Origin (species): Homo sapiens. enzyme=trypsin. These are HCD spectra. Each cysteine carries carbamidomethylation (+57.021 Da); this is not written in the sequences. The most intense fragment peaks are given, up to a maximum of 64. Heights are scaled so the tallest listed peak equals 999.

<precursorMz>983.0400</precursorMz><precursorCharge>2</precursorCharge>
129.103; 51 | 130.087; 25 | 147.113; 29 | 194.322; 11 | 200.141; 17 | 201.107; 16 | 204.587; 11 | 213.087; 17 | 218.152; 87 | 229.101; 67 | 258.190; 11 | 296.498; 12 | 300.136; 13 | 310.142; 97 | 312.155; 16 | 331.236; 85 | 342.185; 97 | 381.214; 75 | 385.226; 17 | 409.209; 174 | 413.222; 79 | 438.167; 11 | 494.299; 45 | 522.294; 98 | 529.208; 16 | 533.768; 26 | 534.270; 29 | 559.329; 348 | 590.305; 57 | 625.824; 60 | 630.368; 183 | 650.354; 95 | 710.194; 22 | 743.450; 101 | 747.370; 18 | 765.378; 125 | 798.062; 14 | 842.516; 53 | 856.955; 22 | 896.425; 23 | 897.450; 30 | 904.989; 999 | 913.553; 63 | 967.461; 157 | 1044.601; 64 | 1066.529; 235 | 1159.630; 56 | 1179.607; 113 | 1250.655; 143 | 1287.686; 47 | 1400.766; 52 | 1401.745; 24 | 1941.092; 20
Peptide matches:
1. [+43.0058]-IPPDVLQDMAVIAPMLAK	90%
PTMs: carbamylation on the N-terminus
Molecular formula: C88H149N21O25S2
Cleavages seen: 13 of 17
Source protein: Protein-tyrosine sulfotransferase 1 (TPST1, O60507)
Precursor neutral mass: 1964.065 Da
Order not shown by the fragments: P2-V5, P14-M15
Marked peaks: 147.11 [y(1)+], 218.15 [y(2)+], 331.24 [y(3)+], 559.33 [y(5)+], 630.37 [y(6)+], 743.45 [y(7)+], 842.52 [y(8)+], 913.55 [y(9)+], 1044.60 [y(10)+], 1159.63 [y(11)+], 1287.69 [y(12)+], 1400.77 [y(13)+], 904.99 [y(17)++], 130.09 [y(1)-NH3+], 200.14 [y(2)-H2O+], 129.10 [a(1)+], 201.11 [int(PM-CO)], 213.09 [int(PD)], 229.10 [int(PM)], 310.14 [int(PPD)], 312.16 [int(PDV)], 342.19 [int(PML)], 409.21 [int(PPDV)], 413.22 [int(IAPM)], 522.29 [int(PPDVL)], 650.35 [int(PPDVLQ)]